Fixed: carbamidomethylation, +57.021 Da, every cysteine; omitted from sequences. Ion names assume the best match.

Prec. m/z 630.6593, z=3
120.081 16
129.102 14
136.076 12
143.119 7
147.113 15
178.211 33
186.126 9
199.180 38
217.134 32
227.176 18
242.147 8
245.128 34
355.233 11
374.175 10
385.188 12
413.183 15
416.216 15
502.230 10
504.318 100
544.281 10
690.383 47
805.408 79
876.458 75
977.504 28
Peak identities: {"y4": 504.318, "y7": 805.408, "y6": 690.383, "a2": 199.180, "PF internal": 245.128, "PF-CO internal": 217.134, "y9": 977.504, "b2": 227.176, "imm. F": 120.081, "y1": 147.113, "y1-H2O": 129.102, "b3": 355.233, "PFQE internal": 502.230}
Putative peptide: ILQGPFQETADGEPFLK
ID confidence: 99%
Theoretical neutral mass: 1888.9571 Da; From protein: Inositol 1,4,5-trisphosphate receptor (LOC113498357, A0A7E5W0L4); Residues the ladder does not order: G4-E8, T9-A10, G12-E13, P14-L16

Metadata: Species listed for the study: Spodoptera frugiperda and Trichoplusia ni. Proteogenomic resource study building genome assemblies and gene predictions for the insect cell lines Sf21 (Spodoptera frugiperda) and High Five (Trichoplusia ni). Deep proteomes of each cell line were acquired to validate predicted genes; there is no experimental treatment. Conditions of this sample: strain: High Five; material: cells; extract: tryptic peptides, high pH reversed-phase prefractionated; method: MaxQuant Andromeda peak list, HCD FTMS. The peptides come from proteins digested with trypsin. Processing: isotope clusters collapsed and converted to charge 1; other peaks left as measured.